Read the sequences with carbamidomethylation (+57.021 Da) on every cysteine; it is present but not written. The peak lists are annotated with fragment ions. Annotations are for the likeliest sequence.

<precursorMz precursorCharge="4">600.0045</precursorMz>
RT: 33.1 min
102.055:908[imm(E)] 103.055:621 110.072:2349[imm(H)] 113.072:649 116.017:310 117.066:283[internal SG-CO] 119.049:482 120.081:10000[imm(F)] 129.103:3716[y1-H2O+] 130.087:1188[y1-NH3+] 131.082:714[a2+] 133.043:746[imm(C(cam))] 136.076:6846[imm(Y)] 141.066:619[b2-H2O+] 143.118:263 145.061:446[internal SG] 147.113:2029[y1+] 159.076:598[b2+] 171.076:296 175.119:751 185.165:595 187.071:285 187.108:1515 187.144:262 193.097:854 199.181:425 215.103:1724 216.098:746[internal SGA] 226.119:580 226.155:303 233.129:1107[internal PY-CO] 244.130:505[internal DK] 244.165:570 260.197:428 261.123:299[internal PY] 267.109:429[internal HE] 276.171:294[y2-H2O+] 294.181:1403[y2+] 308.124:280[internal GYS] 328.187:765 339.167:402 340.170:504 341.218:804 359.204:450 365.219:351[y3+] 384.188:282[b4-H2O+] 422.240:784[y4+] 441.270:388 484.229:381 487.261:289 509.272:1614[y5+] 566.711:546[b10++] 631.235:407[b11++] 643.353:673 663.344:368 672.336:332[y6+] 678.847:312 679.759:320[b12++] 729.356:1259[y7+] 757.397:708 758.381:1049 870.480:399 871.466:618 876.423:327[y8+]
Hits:
1) GTDKCACSN[+0.9840]HEPYFGYSGAFK - probable
Calculated monoisotopic mass: 2395.9838 Da
Precursor mass error: +2.1 ppm
Intensity explained: 69%
Bonds covered: 12 of 20
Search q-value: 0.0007
Observed mass: 2395.989 Da

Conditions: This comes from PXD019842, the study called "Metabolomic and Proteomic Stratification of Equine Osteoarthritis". The sample was prepared from Equus caballus. Cleavage enzyme: trypsin. The spectra were recorded on Q Exactive.